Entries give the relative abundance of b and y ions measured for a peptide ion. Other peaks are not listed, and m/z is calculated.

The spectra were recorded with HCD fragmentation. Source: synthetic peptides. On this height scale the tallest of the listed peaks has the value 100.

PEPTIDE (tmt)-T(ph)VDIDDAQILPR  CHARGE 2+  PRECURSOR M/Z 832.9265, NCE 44
175.119 42 [y(1)]
272.172 50 [y(2)]
385.256 13 [y(3)]
411.184 12 [b(1)]
498.340 11 [y(4)]
625.280 16 [b(3)]
626.398 9 [y(5)]
697.436 100 [y(6)]
812.462 47 [y(7)]
927.489 7 [y(8)]
968.418 9 [b(6)]
1040.573 29 [y(9)]
1155.600 14 [y(10)]

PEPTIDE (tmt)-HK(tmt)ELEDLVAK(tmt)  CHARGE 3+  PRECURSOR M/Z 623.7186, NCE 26
362.747 7 [b(2)²⁺]
367.229 4 [b(1)]
376.276 12 [y(1)]
427.268 19 [b(3)²⁺]
447.313 31 [y(2)]
483.810 18 [b(4)²⁺]
546.381 23 [y(3)]
548.332 26 [b(5)²⁺]
605.845 100 [b(6)²⁺]
659.465 40 [y(4)]
662.387 47 [b(7)²⁺]
711.922 35 [b(8)²⁺]
747.440 12 [b(9)²⁺]
751.963 9 [y(9)²⁺]
774.492 11 [y(5)]
903.535 7 [y(6)]
1016.619 5 [y(7)]
1145.661 3 [y(8)]

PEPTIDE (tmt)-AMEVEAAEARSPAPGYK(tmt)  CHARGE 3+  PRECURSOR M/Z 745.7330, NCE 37
301.207 40 [b(1)]
347.210 28 [y(4)²⁺]
376.276 35 [y(1)]
382.729 1 [y(5)²⁺]
432.248 20 [b(2)]
474.771 3 [y(7)²⁺]
552.822 4 [y(8)²⁺]
561.290 40 [b(3)]
588.340 100 [y(9)²⁺]
596.361 12 [y(3)]
644.332 32 [b(10)²⁺]
652.862 4 [y(10)²⁺]
660.359 23 [b(4)]
687.848 14 [b(11)²⁺]
693.413 85 [y(4)]
723.899 33 [y(12)²⁺]
764.450 12 [y(5)]
771.893 9 [b(13)²⁺]
788.420 11 [y(13)²⁺]
789.401 40 [b(5)]
837.954 17 [y(14)²⁺]
848.930 3 [b(15)²⁺]
860.439 23 [b(6)]
861.503 33 [y(6)]
902.476 12 [y(15)²⁺]
930.462 6 [b(16)²⁺]
931.476 20 [b(7)]
948.535 17 [y(7)]
967.996 14 [y(16)²⁺]
1060.518 21 [b(8)]
1131.555 5 [b(9)]
1375.753 2 [y(11)]
1446.790 2 [y(12)]

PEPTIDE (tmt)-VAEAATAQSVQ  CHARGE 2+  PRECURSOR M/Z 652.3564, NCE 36
147.076 100 [y(1)]
246.145 18 [y(2)]
329.239 12 [b(1)]
400.276 7 [b(2)]
529.318 24 [b(3)]
600.355 35 [b(4)]
671.393 63 [b(5)]
772.440 65 [b(6)]
843.477 36 [b(7)]
971.536 17 [b(8)]

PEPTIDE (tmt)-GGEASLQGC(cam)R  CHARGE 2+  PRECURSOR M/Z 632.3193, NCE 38
175.119 14 [y(1)]
287.192 4 [b(1)]
335.150 1 [y(2)]
344.213 2 [b(2)]
392.171 3 [y(3)]
473.256 9 [b(3)]
520.230 2 [y(4)]
544.293 7 [b(4)]
631.325 18 [b(5)]
633.314 100 [y(5)]
720.346 2 [y(6)]
744.409 10 [b(6)]
791.383 6 [y(7)]
872.468 7 [b(7)]
920.425 1 [y(8)]
929.489 3 [b(8)]
977.447 5 [y(9)]

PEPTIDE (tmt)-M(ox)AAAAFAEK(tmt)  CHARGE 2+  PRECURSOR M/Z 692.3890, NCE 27
376.276 99 [y(1)]
377.206 100 [b(1)]
448.243 35 [b(2)]
505.318 41 [y(2)]
519.280 68 [b(3)]
576.355 64 [y(3)]
590.317 64 [b(4)]
661.354 50 [b(5)]
723.424 65 [y(4)]
794.461 67 [y(5)]
808.422 39 [b(6)]
865.498 67 [y(6)]
879.460 24 [b(7)]
936.535 53 [y(7)]
1007.572 87 [y(8)]
1008.502 54 [b(8)]

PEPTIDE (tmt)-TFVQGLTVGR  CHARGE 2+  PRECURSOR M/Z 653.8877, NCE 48
175.119 96 [y(1)]
232.140 28 [y(2)]
331.218 100 [b(1)]
432.257 8 [y(4)]
478.286 85 [b(2)]
545.341 5 [y(5)]
577.355 51 [b(3)]
602.362 13 [y(6)]
705.413 27 [b(4)]
730.421 8 [y(7)]
762.435 45 [b(5)]
829.489 8 [y(8)]
875.519 8 [b(6)]
976.557 9 [y(9)]

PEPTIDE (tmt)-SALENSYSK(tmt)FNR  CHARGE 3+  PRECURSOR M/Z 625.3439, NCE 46
175.119 75 [y(1)]
289.162 12 [y(2)]
317.202 59 [b(1)]
388.239 100 [b(2)]
436.230 13 [y(3)]
440.764 4 [y(5)²⁺]
501.323 82 [b(3)]
522.295 4 [y(6)²⁺]
622.833 6 [y(8)²⁺]
630.366 66 [b(4)]
687.354 4 [y(9)²⁺]
719.901 3 [b(9)²⁺]
744.409 45 [b(5)]
779.415 3 [y(11)²⁺]
831.441 19 [b(6)]
880.520 10 [y(5)]
994.504 7 [b(7)]
1043.583 5 [y(6)]
1081.536 7 [b(8)]
1130.616 6 [y(7)]
1244.658 6 [y(8)]
1373.701 6 [y(9)]
1486.785 3 [y(10)]

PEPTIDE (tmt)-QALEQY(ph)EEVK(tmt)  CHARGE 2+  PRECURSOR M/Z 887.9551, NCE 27
358.229 70 [b(1)]
376.276 100 [y(1)]
429.266 51 [b(2)]
475.344 40 [y(2)]
542.350 60 [b(3)]
604.387 22 [y(3)]
671.393 47 [b(4)]
733.429 12 [y(4)]
799.451 19 [b(5)]
976.459 18 [y(5)]
1104.518 14 [y(6)]
1171.523 11 [b(7)]
1233.560 12 [y(7)]
1300.566 21 [b(8)]
1346.644 16 [y(8)]
1399.634 26 [b(9)]
1417.681 37 [y(9)]

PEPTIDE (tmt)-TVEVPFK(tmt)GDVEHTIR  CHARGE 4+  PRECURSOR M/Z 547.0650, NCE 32
175.119 7 [y(1)]
263.658 9 [y(4)²⁺]
288.203 3 [y(2)]
328.180 2 [y(5)²⁺]
331.218 2 [b(1)]
377.714 8 [y(6)²⁺]
389.251 11 [y(3)]
428.580 1 [y(9)³⁺]
430.286 17 [b(2)]
435.227 1 [y(7)²⁺]
463.738 3 [y(8)²⁺]
477.603 2 [y(10)³⁺]
509.954 50 [y(11)³⁺]
526.310 19 [y(4)]
542.977 2 [y(12)³⁺]
559.329 100 [b(3)]
599.670 2 [b(12)³⁺]
630.392 12 [b(7)²⁺]
633.352 3 [b(13)³⁺]
642.367 26 [y(9)²⁺]
655.352 13 [y(5)]
658.397 45 [b(4)]
658.903 2 [b(8)²⁺]
715.901 23 [y(10)²⁺]
716.416 47 [b(9)²⁺]
754.421 7 [y(6)]
764.428 96 [y(11)²⁺]
765.950 17 [b(10)²⁺]
813.962 2 [y(12)²⁺]
830.472 11 [b(11)²⁺]
869.448 2 [y(7)]
878.483 1 [y(13)²⁺]
926.469 7 [y(8)]

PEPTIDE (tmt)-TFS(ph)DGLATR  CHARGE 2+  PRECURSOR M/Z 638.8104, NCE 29
175.119 52 [y(1)]
276.167 14 [y(2)]
331.218 17 [b(1)]
347.204 15 [y(3)]
460.288 4 [y(4)]
478.286 5 [b(2)]
517.309 100 [y(5)]
632.336 21 [y(6)]
760.312 11 [b(4)]
817.333 3 [b(5)]
930.417 4 [b(6)]
1001.454 3 [b(7)]

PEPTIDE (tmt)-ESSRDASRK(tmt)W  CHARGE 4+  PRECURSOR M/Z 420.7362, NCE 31
205.097 13 [y(1)]
345.193 13 [b(4)²⁺]
359.213 47 [b(1)]
373.530 27 [b(8)³⁺]
402.706 47 [b(5)²⁺]
403.248 13 [y(4)²⁺]
412.233 7 [y(8)³⁺]
438.225 13 [b(6)²⁺]
438.766 87 [y(5)²⁺]
441.244 40 [y(9)³⁺]
446.245 53 [b(2)]
481.741 20 [b(7)²⁺]
492.616 7 [b(9)³⁺]
496.280 100 [y(6)²⁺]
533.277 20 [b(3)]
559.791 7 [b(8)²⁺]
562.355 27 [y(2)]